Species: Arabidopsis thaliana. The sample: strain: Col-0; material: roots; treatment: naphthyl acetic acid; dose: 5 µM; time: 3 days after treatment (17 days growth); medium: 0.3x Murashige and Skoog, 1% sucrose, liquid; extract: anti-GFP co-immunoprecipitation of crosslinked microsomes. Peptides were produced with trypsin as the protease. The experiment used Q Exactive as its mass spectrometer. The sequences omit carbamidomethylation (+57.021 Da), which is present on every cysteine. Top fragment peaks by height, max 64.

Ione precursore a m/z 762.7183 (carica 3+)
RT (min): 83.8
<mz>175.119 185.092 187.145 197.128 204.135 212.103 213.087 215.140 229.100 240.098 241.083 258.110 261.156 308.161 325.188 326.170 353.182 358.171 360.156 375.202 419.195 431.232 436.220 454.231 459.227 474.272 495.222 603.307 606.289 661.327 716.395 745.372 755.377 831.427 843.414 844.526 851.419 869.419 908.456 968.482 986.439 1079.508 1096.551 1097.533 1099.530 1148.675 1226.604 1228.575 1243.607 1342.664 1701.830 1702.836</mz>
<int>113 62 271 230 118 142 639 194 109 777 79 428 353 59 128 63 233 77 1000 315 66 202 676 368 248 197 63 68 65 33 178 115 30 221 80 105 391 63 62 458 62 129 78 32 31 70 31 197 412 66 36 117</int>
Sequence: EQLTIPDFVFQHDLEVNGGK (very strong, 99%)
Modified residues: none
Calculated monoisotopic mass: 2285.1328 Da
Mass error: +0.1 ppm
Intensity explained: 76%
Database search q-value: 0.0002
Neutral mass: 2285.133 Da
Stretches of unproven order: E1-Q2, L3-I5, P6-D7, G19-K20
Identified fragments:
ion	m/z
y2	204.135
y3	261.156
y4	375.202
y5	474.272
y6	603.307
y7	716.395
y8	831.427
y9	968.482
y10	1096.551
y11	1243.607
y12	1342.664
y13++	745.372
y15	1701.830
y15++	851.419
b2	258.110
y4-NH3	358.171
y10-NH3	1079.508
y11-NH3	1226.604
b2-H2O	240.098
b2-NH3	241.083
b3-H2O	353.182
b4-H2O	454.231
int(PD-CO)	185.092
int(LT-CO)	187.145
int(LT-H2O)	197.128
int(PD)	213.087
int(LT)	215.140
int(IPD)	326.170
int(PDF)	360.156
int(PDFV)	459.227
int(HDLE)	495.222